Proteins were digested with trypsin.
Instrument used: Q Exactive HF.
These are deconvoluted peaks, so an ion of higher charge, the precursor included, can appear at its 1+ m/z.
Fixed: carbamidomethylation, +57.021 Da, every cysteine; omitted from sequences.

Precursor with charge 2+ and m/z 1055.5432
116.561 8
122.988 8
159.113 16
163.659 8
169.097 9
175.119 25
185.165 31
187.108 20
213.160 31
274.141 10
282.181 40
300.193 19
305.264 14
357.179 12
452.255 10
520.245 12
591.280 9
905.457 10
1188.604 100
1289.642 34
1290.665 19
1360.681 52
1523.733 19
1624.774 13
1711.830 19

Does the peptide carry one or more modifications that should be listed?
No modifications to list.

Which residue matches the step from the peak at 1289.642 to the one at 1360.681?
Peak-to-peak difference 71.039; matches alanine (A), residue mass 71.037.

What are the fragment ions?
175.119 y1
905.457 y7
1188.604 y10
1289.642 y11
1360.681 y12
1523.733 y13
1624.774 y14
1711.830 y15
213.160 b2
300.193 b3
282.181 b3-18
185.165 a2
159.113 int(VS-28)
169.097 int(VS-18)
187.108 int(VS)
274.141 int(SVS)
357.179 int(ATPS)

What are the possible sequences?
1. IVSVSTYATPSVWTVQTDR, 99%

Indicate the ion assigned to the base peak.
The signal at m/z 1188.604 corresponds to y10, namely the last 10 residues (PSVWTVQTDR), charge 1+.

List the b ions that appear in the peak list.
b2 and b3.